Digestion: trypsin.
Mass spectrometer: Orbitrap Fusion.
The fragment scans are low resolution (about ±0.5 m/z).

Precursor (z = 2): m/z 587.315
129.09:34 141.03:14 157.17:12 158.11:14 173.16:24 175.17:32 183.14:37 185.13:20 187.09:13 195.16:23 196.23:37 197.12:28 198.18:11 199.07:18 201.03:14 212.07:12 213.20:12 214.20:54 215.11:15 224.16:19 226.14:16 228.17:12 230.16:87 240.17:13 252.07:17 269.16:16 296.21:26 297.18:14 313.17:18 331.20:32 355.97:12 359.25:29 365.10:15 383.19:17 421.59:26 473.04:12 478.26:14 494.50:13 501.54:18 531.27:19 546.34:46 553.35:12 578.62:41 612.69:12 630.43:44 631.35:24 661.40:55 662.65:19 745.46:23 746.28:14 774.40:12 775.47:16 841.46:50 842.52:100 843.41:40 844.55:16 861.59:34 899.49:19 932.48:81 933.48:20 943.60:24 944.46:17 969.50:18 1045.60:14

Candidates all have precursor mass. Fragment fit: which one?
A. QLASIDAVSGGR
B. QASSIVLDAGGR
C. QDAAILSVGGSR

Answer: A
Ion types: b and y; matched: 9 for A, 2 for B and 3 for C.

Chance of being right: 0.99
Interpreted peaks: 175.17 y1+, 546.34 y6+, 661.40 y7+, 331.20 y7++, 774.40 y8+, 861.59 y9+, 932.48 y10+, 1045.60 y11+, 313.17 b3+, 157.17 y1-H2O+, 158.11 y1-NH3+, 359.25 y4-NH3+, 224.16 b2-H2O+, 296.21 b3-NH3+, 383.19 b4-NH3+, 214.20 a2+ or y2-H2O+, 578.62 parent-H2O++, 933.48 y10+ isotope